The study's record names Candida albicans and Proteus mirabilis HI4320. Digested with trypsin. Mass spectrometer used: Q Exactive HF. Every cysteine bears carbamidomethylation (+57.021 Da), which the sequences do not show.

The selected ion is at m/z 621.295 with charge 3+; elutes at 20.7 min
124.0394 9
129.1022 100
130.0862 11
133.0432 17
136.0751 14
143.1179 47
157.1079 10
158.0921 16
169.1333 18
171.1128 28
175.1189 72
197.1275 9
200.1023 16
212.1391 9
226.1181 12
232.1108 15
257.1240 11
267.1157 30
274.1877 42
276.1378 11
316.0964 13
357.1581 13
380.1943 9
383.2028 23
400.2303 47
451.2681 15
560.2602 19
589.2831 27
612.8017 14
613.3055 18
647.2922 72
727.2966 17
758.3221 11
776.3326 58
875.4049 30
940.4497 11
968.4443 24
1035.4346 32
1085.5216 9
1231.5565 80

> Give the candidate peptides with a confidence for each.
1. VAQGM[Oxidation]KPVCVESCPQR (99%)

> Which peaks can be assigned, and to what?
1231.5565 (y_10+), 175.1189 (y_1+), 647.2922 (y_5+), 776.3326 (y_6+), 143.1179 (a_2+), 400.2303 (y_3+), 1035.4346 (y_8+), 875.4049 (y_7+), 171.1128 (b_2+), 383.2028 (y_3-NH3+), 560.2602 (y_4+), 169.1333 (internal PV-CO), 133.0432 (immonium C(cam)), 158.0921 (y_1-NH3+), 200.1023 (internal AQ), 357.1581 (internal PVC), 226.1181 (internal PQ), 257.1240 (internal AQG), 758.3221 (y_6-H2O+), 276.1378 (internal M[Oxidation]K), 157.1079 (y_1-H2O+), 197.1275 (internal PV)

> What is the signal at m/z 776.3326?
Identity of m/z 776.3326: y_6+ - the last 6 residues (ESCPQR), charge 1+.

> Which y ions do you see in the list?
y1, y3, y4, y5, y6, y7, y8 and y10.

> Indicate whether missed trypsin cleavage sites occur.
None present.